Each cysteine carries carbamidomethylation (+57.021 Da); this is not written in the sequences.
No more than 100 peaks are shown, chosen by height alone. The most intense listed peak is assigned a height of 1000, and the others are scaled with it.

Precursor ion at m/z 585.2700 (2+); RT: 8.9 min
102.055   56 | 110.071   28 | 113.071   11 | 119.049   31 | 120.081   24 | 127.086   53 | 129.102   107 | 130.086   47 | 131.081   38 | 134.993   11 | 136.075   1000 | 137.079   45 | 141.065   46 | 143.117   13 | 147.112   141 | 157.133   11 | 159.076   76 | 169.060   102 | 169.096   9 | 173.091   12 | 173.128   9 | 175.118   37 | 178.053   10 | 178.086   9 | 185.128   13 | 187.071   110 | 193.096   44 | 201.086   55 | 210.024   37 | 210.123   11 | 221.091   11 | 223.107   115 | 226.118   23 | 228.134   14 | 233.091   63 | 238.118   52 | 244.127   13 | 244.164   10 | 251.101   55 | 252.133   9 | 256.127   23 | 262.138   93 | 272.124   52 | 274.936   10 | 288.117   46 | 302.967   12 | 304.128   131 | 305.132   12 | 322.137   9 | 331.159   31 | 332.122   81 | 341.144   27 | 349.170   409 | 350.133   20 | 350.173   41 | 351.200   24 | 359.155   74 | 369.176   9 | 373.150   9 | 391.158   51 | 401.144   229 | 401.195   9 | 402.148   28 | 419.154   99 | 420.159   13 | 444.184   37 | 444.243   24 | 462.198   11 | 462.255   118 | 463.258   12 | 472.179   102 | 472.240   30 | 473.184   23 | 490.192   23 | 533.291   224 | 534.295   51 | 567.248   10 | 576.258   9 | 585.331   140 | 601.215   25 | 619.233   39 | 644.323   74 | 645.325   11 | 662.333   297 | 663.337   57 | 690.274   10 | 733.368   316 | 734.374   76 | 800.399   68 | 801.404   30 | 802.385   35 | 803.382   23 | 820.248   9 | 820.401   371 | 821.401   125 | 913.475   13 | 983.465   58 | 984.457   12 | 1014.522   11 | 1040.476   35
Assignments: 147.112 -> y1 +K | 262.138 -> y2 +D | 349.170 -> y3 +S | 462.255 -> y4 +I | 533.291 -> y5 +A | 662.333 -> y6 +E | 733.368 -> y7 +A | 820.401 -> y8 +S | 983.465 -> y9 +Y | 1040.476 -> y10 +G | 187.071 -> b2 +EG | 350.133 -> b3 +Y | 129.102 -> y1-H2O | 130.086 -> y1-NH3 | 244.127 -> y2-H2O | 331.159 -> y3-H2O | 444.243 -> y4-H2O | 644.323 -> y6-H2O | 802.385 -> y8-H2O | 169.060 -> b2-H2O | 332.122 -> b3-H2O | 419.154 -> b4-H2O | 490.192 -> b5-H2O | 619.233 -> b6-H2O | 690.274 -> b7-H2O | 102.055 -> a1 | 159.076 -> a2 | 322.137 -> a3 | 576.258 -> precursor-H2O²⁺ | 157.133 -> internal AI-CO | 173.091 -> internal AE-CO | 185.128 -> internal AI | 193.096 -> internal GY-CO | 201.086 -> internal AE | 221.091 -> internal GY | 223.107 -> internal YS-CO | 233.091 -> internal YS-H2O | 251.101 -> internal YS | 272.124 -> internal AEA | 288.117 -> internal SAE | 359.155 -> internal SAEA | 136.075 -> Y immonium | 137.079 -> Y immonium isotope | 350.173 -> y3 isotope | 420.159 -> b4-H2O isotope | 463.258 -> y4 isotope | 534.295 -> y5 isotope | 645.325 -> y6-H2O isotope | 663.337 -> y6 isotope | 734.374 -> y7 isotope | 803.382 -> y8-H2O isotope | 821.401 -> y8 isotope
ID: EGYSAEAISDK
Chance of being right: 0.99
Mods: none
Theoretical neutral mass: 1168.5248 Da
Precursor error: +0.6 ppm
Bonds covered: 10 of 10
Species: Dictyostelium discoideum
Order not shown by the fragments: none

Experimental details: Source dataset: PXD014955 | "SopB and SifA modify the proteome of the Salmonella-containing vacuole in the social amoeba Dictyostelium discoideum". Species listed for the study: Dictyostelium discoideum and Salmonella enterica subsp. enterica serovar Typhimurium str. 14028S. Vacuole-enriched fractions run on NuPAGE 4-12% gel, each lane cut into 10 slices, reduced, alkylated, in-gel trypsin digestion, C18 desalting; nano-LC (EASY-nLC 1000, 15 cm C18, 30 min gradient) on Q Exactive Plus, DDA top-10 HCD. Sample details: fraction: gel slice 5. The protease here was trypsin. The data were collected using HCD fragmentation.